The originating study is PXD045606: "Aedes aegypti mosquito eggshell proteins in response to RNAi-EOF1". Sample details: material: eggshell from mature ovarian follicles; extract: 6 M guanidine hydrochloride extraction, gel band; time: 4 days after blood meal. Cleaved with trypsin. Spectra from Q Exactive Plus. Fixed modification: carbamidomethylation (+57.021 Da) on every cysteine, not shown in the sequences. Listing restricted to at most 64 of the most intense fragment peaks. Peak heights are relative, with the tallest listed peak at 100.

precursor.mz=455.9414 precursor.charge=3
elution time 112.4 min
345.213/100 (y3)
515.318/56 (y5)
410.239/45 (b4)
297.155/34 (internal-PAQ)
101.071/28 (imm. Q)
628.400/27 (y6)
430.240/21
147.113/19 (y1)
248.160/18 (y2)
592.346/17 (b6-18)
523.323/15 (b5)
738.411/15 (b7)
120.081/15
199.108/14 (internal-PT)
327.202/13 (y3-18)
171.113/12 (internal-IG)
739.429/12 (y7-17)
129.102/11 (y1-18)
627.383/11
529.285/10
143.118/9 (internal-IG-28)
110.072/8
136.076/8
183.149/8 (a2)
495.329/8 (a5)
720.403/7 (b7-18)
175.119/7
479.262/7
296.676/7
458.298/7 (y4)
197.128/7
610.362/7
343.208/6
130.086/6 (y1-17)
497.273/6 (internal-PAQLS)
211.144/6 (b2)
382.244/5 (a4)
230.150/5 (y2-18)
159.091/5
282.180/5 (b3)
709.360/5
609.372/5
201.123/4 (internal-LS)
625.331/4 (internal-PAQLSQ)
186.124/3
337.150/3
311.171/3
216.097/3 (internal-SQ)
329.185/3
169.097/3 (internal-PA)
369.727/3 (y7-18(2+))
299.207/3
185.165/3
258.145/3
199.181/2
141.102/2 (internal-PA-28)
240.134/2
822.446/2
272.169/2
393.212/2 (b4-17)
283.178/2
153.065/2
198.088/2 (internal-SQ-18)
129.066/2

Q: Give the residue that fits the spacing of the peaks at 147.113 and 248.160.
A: The difference is 101.047, which corresponds to threonine (T), residue mass 101.048.

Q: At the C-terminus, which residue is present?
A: K, that is, lysine.

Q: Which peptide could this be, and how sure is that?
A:
* LPAQLSQIGLPTK, 0.98

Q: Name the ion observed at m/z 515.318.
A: The m/z 515.318 peak is y5, meaning the last 5 residues (GLPTK), charge 1+.

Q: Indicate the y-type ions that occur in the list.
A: y1, y2, y3, y4, y5 and y6.

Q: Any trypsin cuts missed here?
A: There are none.